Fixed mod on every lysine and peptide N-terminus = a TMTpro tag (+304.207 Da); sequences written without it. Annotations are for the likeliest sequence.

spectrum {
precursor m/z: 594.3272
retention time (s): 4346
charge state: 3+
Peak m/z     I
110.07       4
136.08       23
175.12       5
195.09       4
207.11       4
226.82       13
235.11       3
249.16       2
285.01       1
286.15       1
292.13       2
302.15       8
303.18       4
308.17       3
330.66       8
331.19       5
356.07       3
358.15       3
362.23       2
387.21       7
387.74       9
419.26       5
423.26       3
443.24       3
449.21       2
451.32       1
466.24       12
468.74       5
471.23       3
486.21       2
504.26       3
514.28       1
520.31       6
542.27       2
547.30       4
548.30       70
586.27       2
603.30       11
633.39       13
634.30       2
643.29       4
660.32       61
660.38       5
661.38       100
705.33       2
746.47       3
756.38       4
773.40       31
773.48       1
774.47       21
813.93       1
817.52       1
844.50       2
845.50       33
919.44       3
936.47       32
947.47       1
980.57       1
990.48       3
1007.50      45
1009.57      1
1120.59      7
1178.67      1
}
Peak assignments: 175.12 = y1 | 303.18 = y2 | 466.24 = y3 | 603.30 = y4 | 302.15 = y4++ | 660.32 = y5 | 330.66 = y5++ | 773.40 = y6 | 387.21 = y6++ | 936.47 = y7 | 468.74 = y7++ | 1007.50 = y8 | 504.26 = y8++ | 1120.59 = y9 | 362.23 = b1 | 419.26 = b2 | 548.30 = b3 | 661.38 = b4 | 845.50 = b6 | 1178.67 = b9 | 286.15 = y2-NH3 | 449.21 = y3-NH3 | 586.27 = y4-NH3 | 643.29 = y5-NH3 | 756.38 = y6-NH3 | 919.44 = y7-NH3 | 990.48 = y8-NH3 | 520.31 = a3 | 633.39 = a4 | 195.09 = internal GH | 207.11 = internal AY-CO | 235.11 = internal AY | 292.13 = internal YQ | 308.17 = internal LGH | 358.15 = internal GHY | 471.23 = internal YLGH | 486.21 = internal GHYQ | 110.07 = immonium H | 136.08 = immonium Y
Assignment: GGELIAYLGHYQR - very high, 99%
Elemental formula: C75[13C]7H126N20[15N]2O22
Explained intensity: 86%
Stretches of unproven order: none

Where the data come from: The protein sample was treated with trypsin for digestion. The measurements were made on Orbitrap Fusion Lumos.